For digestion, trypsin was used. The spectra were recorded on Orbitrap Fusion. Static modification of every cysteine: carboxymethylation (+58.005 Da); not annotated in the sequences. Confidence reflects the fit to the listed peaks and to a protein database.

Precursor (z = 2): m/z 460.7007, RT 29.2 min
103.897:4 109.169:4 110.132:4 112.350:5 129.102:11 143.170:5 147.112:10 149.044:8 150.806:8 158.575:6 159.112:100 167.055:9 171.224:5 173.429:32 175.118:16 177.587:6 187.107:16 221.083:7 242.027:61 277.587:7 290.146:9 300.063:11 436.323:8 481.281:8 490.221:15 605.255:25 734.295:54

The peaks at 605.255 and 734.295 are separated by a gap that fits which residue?
The gap comes to 129.040. The residue that fits is glutamate (E), residue mass 129.043.

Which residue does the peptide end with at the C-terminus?
R, that is, arginine.

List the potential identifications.
- SVEDAEDR: 0.99

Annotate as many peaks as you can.
a2 at 159.112, y1 at 175.118, b2 at 187.107, y2 at 290.146, y4 at 490.221, y5 at 605.255, y6 at 734.295

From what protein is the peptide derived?
Signal peptide peptidase-like 2A (Sppl2a, Q9JJF9), residues 203 to 210.

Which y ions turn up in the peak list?
y1, y2, y4, y5 and y6.

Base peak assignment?
The peak at m/z 159.112 is the ion a2, which here means the first 2 residues (SV), charge 1+, minus CO.

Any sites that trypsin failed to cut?
There are none.